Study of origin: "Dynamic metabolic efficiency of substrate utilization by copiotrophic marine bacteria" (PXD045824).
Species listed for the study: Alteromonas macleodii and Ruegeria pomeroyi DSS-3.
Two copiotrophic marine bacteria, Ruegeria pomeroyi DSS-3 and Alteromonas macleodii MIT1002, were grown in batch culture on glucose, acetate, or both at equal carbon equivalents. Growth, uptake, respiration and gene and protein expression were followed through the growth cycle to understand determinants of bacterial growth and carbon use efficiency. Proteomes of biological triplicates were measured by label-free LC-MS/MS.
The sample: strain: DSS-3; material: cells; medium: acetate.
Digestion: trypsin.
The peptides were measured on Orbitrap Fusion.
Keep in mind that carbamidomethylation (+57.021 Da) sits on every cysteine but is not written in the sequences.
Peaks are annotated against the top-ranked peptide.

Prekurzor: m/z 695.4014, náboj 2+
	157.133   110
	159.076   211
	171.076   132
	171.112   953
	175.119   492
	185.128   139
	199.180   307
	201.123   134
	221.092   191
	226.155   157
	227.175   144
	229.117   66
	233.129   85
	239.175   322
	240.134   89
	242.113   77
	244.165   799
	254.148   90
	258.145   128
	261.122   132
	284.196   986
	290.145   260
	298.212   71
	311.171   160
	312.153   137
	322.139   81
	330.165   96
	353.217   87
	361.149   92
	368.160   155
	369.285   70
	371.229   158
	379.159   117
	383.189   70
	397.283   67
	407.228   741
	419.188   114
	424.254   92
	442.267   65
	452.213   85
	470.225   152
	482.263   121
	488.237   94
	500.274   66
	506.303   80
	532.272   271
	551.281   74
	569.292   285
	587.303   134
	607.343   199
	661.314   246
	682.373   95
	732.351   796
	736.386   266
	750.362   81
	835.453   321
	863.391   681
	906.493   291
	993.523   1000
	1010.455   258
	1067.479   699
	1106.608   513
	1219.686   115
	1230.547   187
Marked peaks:
157.133  internal AI-28
171.112  b2
185.128  internal AI
199.180  internal IL-28
201.123  internal LS
226.155  y2-18
227.175  internal IL
229.117  internal VE
233.129  internal YP-28
240.134  internal SAV-18
244.165  y2
258.145  internal SAV
261.122  internal YP
284.196  b3
298.212  internal AIL
312.153  internal VET-18
330.165  internal VET
369.285  a4
371.229  internal LSAV
397.283  b4
407.228  y3
607.343  y5
736.386  y6
835.453  y7
906.493  y8
993.523  y9
1106.608  y10
1219.686  y11
Top candidate: VAILSAVETVYPK (very high)
Modifications: none
Formula: C65H108N14O19
Theoretical neutral mass: 1388.7915 Da
Share of listed intensity explained: 53%
Source protein: MaoC family protein/phosphate acetyl/butaryl transferase (SPO0115, Q5LWR7)
Protein's organism: Ruegeria pomeroyi
Order not shown by the fragments: V1-A2, T9-V10, P12-K13
Likely also present: SAYGFMAELEDR/2 at m/z 694.81, with b2 159.076, y1 175.119, y2 290.145, b3 322.139, b4 379.159, y3 419.188, y4 532.272, y5 661.314, y6 732.351, y7 863.391, y8 1010.455, y9 1067.479, y10 1230.547